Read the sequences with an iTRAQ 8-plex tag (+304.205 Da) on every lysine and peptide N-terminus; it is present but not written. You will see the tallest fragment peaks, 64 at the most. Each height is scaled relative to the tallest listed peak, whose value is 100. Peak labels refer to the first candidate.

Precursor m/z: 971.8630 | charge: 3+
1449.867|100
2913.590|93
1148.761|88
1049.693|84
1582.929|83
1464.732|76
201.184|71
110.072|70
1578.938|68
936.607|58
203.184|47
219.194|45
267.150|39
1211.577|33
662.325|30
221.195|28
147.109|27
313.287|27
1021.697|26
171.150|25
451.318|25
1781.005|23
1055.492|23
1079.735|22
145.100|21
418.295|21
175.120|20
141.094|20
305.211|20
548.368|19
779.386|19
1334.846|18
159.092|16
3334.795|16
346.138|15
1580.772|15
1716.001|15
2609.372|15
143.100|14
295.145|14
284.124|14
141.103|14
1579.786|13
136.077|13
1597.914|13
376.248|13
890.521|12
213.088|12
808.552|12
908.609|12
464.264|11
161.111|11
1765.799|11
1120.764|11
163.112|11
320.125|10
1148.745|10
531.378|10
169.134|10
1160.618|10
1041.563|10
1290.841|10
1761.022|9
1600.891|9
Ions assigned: y1 +R = 175.120 | y4 +AFA = 464.264 | y6 +WE = 779.386 | y8 +FE = 1055.492 | y10 +GV = 1211.577 | y13 +GPV = 1464.732 | y14 +N(deam) = 1579.786 | y15 +W = 1765.799 | b1 +A = 376.248 | b2 +K = 808.552 | b3 +Q = 936.607 | b4 +I = 1049.693 | b5 +V = 1148.761 | b6 +W = 1334.846 | b7 +N(deam) = 1449.867 | a3 = 908.609 | a4 = 1021.697 | a5 = 1120.764 | precursor = 2913.590 | Imm-W = 159.092 | intact tag = 305.211
Best candidate: AKQIVWN(deam)GPVGVFEWEAFAR, near certain
Elemental formula: C124[13C]14H205N33[15N]2O34
Mass error: -4.4 ppm
Intensity explained: 43%
Cleavages seen: 12 of 19
Source protein: Phosphoglycerate kinase 1 (PGK1, P00558)
Position in protein: 331-350
Residues the ladder does not order: G8-V10, G11-V12, F13-E14, W15-E16, A17-A19

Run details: Taxonomy: Homo sapiens. Sample details: material: wound scraping; clinical group: neuropathic diabetic foot ulcer. For digestion, trypsin was used. Acquired on Q Exactive. Processing: isotope clusters collapsed and converted to charge 1; other peaks left as measured.